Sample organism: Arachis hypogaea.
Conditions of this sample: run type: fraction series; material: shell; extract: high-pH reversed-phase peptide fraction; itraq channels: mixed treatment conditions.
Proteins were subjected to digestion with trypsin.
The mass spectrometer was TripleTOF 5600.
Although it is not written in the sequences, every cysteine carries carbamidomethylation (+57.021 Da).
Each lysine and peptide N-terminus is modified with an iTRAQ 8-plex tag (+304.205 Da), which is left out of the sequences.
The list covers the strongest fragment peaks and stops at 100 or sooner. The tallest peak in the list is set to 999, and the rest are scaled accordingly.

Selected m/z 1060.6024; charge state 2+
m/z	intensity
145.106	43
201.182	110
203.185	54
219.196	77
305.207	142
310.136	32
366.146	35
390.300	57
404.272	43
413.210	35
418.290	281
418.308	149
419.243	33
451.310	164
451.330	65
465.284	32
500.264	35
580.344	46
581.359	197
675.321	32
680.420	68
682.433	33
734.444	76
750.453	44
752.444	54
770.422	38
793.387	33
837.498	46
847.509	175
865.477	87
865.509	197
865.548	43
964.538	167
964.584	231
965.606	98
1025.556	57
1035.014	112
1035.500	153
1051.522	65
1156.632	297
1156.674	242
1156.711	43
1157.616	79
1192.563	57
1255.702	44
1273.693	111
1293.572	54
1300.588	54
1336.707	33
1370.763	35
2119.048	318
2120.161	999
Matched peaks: cleaved tag (305.207), internal-PPD (310.136), a1 (390.300), b1 (418.290), y1 (451.310), b2 (581.359), b3 (680.420), y4 (734.444), y12++ (770.422), a5 (837.498), y5 (847.509), b5 (865.509), b6 (964.584), y8 (1156.632), y8 M+1 (1157.616), y9 (1255.702), b9 (1273.693)
Putative peptide: IYVANVPPDLPADK - 0.99
Molecular formula: C84[13C]14H158N22[15N]2O27
Calculated mass: 2119.2139 Da
Precursor error: -11.1 ppm
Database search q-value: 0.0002
Measured neutral mass: 2119.190 Da
Residues the ladder does not order: A4-N5, P7-D9, P11-D13